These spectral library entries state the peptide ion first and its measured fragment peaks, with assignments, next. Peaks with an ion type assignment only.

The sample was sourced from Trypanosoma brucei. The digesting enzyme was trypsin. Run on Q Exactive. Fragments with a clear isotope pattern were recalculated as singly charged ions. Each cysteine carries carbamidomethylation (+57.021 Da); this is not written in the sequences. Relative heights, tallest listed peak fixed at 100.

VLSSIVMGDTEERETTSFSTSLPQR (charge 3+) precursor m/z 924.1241
mz[120.081] = 3 (immonium F)
mz[175.119] = 5 (y1)
mz[185.165] = 21 (a2)
mz[201.124] = 3 (internal-LS)
mz[213.160] = 16 (b2)
mz[270.145] = 8 (internal-LSS-H2O)
mz[282.181] = 3 (b3-H2O)
mz[288.156] = 3 (internal-LSS)
mz[300.194] = 1 (b3)
mz[351.203] = 4 (y6(2+))
mz[369.214] = 12 (b4-H2O)
mz[383.199] = 3 (y3-NH3)
mz[387.224] = 7 (b4)
mz[400.230] = 7 (y3)
mz[472.313] = 4 (a5)
mz[482.298] = 5 (b5-H2O)
mz[500.309] = 3 (b5)
mz[513.314] = 2 (y4)
mz[544.236] = 2 (internal-EERE)
mz[600.347] = 3 (y5)
mz[701.390] = 2 (y6)
mz[788.424] = 6 (y7)
mz[819.903] = 5 (y14(2+))
mz[1077.493] = 1 (b20-NH3(2+))
mz[1236.094] = 5 (y22(2+))
mz[1261.594] = 1 (b12)
mz[1509.768] = 4 (y13)
mz[1850.899] = 1 (y16-H2O)
mz[1868.905] = 30 (y16)
mz[1983.929] = 7 (y17)
mz[2023.919] = 2 (y18-NH3)
mz[2040.949] = 58 (y18)
mz[2171.988] = 74 (y19)
mz[2271.057] = 100 (y20)
mz[2384.146] = 19 (y21)
mz[2471.156] = 9 (y22)
mz[2558.204] = 60 (y23)
ID confidence: 0.99

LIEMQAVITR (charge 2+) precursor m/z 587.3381
mz[101.072] = 2 (immonium Q)
mz[104.053] = 3 (immonium M)
mz[175.119] = 8 (y1)
mz[197.129] = 2 (internal-IT-H2O)
mz[199.181] = 61 (a2)
mz[215.139] = 3 (internal-IT)
mz[227.176] = 24 (b2)
mz[243.134] = 5 (internal-IE)
mz[260.107] = 3 (internal-MQ)
mz[276.167] = 5 (y2)
mz[331.145] = 1 (internal-MQA)
mz[356.218] = 10 (b3)
mz[371.139] = 6 (internal-EMQ-H2O)
mz[372.224] = 1 (y3-NH3)
mz[389.151] = 2 (internal-EMQ)
mz[389.251] = 11 (y3)
mz[460.188] = 2 (internal-EMQA)
mz[488.320] = 11 (y4)
mz[559.356] = 24 (y5)
mz[669.405] = 4 (y6-H2O)
mz[670.386] = 4 (y6-NH3)
mz[687.415] = 28 (y6)
mz[801.430] = 1 (y7-NH3)
mz[818.456] = 36 (y7)
mz[929.489] = 5 (y8-H2O)
mz[930.476] = 4 (y8-NH3)
mz[947.498] = 100 (y8)
mz[1060.583] = 4 (y9)
ID confidence: 0.99